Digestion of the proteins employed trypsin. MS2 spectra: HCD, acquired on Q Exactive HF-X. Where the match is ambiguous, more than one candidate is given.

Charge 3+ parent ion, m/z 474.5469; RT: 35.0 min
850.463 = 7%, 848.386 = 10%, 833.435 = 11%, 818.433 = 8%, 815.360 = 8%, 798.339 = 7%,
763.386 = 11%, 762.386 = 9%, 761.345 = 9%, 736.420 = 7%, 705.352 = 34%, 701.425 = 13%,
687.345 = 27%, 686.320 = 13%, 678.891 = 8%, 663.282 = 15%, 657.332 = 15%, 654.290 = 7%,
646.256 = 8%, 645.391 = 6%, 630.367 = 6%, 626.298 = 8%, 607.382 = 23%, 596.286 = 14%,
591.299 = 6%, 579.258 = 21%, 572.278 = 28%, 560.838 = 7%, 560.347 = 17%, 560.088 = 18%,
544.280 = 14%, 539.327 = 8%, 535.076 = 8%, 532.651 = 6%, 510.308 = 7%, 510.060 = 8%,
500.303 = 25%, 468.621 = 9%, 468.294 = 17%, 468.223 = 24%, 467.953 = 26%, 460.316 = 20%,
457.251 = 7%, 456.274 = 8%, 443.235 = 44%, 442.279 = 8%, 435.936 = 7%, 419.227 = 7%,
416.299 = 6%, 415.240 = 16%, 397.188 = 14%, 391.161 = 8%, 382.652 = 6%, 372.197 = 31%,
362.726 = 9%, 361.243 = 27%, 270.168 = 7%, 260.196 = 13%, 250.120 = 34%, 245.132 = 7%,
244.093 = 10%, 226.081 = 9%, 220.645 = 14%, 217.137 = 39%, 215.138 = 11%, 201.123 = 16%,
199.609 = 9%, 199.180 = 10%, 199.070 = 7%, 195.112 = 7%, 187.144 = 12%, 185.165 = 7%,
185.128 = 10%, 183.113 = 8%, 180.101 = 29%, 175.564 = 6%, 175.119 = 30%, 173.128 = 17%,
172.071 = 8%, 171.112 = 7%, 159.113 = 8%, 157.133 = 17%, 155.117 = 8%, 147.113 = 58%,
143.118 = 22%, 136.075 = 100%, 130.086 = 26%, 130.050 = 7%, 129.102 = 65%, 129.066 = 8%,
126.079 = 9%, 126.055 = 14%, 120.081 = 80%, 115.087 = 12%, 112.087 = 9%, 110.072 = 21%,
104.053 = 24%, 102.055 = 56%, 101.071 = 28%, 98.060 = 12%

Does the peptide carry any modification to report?
No.

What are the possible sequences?
NYRDNYQAFCK [almost certain]

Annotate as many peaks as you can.
Q immonium = 101.071 | R-NH3 immonium = 112.087 | F immonium = 120.081 | y1-H2O = 129.102 | y1-NH3 = 130.086 | Y immonium = 136.075 | y1 = 147.113 | y2 = 250.120 | y3 = 397.188 | y4 = 468.223 | y5-NH3 = 579.258 | y5 = 596.286 | b5-NH3 = 646.256 | y10²⁺ = 654.290 | b5 = 663.282

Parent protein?
Desmoplakin (DSP, P15924), residues 890 to 900.

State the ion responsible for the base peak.
The ion observed at m/z 136.075 is Y immonium. It represents the immonium ion of tyrosine.